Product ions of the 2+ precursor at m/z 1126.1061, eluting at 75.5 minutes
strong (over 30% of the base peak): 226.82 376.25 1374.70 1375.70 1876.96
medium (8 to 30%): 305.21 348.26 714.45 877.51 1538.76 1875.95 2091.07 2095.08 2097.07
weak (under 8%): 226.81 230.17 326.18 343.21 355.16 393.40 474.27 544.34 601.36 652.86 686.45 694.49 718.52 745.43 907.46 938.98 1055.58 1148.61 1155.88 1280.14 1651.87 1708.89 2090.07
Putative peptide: (tmtpro)-APAGLYPEQLSGTAFTAPR, 90%
Mass error: +0.3 ppm
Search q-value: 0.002
From protein: Homogentisate 1,2-dioxygenase (hmgA, Q6MIH3)
Position in protein: 44-62
Taxon: Bdellovibrio bacteriovorus
Neutral mass: 2250.198 Da
Residues whose order the peaks leave open: P2-A3, P7-E8, Q9-L10, S11-T16, A17-R19
Interpreted peaks: 376.25 [b1+] | 1375.70 [y13+ iso1] | 1374.70 [y13+] | 348.26 [a1+] | 714.45 [b5+] | 877.51 [b6+] | 1875.95 [y18+] | 305.21 [cleaved tag] | 544.34 [b3+] | 907.46 [y9+] | 601.36 [b4+] | 343.21 [y3+] | 1148.61 [y11+] | 355.16 [internal PEQ] | 686.45 [a5+] | 326.18 [y3-NH3+]

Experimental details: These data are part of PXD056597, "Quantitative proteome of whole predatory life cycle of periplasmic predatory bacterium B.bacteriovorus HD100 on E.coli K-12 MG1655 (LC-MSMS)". The sample originates from Bdellovibrio bacteriovorus HD100. Sample details: strain: HD100 and K-12 MG1655; material: cell pellet; genotype: wild type; medium: Ca/HEPES buffer. The digestion used trypsin. MS instrument: Orbitrap Fusion Lumos.